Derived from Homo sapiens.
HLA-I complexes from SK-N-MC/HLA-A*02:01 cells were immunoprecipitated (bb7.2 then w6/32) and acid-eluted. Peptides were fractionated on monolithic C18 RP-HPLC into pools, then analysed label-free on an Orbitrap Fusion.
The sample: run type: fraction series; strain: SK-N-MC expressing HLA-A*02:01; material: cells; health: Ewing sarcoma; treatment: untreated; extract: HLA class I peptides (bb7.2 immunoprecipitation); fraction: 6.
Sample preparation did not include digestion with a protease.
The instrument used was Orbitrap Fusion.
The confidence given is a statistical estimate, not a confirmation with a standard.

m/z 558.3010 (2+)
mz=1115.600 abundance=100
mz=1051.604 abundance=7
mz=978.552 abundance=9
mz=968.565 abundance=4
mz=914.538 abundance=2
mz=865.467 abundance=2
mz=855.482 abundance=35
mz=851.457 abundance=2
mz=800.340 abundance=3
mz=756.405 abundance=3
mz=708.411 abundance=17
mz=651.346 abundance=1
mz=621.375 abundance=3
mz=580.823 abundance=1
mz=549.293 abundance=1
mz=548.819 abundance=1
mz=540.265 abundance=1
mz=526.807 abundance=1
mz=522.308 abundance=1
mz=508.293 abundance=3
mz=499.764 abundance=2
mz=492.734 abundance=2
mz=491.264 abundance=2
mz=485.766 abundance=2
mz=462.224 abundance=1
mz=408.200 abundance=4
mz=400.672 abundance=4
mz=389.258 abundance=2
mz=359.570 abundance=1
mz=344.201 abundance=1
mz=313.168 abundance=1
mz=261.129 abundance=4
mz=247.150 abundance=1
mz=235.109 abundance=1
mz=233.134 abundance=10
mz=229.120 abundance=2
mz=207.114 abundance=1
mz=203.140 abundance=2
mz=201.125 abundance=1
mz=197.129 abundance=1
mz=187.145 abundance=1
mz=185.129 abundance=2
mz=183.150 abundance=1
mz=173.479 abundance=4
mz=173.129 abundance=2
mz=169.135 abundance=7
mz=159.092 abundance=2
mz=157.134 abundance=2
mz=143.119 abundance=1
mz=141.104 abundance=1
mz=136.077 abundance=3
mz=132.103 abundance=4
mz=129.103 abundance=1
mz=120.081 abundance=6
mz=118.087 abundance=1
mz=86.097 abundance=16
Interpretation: M(ox)LFSIRSFV [very strong, 99%]
Elemental formula: C52H82N12O13S
Monoisotopic mass: 1114.5845 Da
Precursor error: +2.6 ppm
Intensity explained: 71%
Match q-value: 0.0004
From protein: Trafficking protein particle complex subunit 1 (TRAPPC1, Q9Y5R8)
Taxon: Homo sapiens
Precursor neutral mass: 1114.587 Da
Order taken from the database: R6-S7
Identified fragments:
imm. L/I: 86.097
y1: 118.087
imm. F: 120.081
b2-CH4SO: 197.129
a2: 233.134
b2: 261.129
b3-CH4SO: 344.201
b3: 408.200
y4-NH3: 491.264
b8^2+: 499.764
y4: 508.293
y5: 621.375
y6: 708.411
b7: 851.457
y7: 855.482
y8: 968.565
parent: 1115.600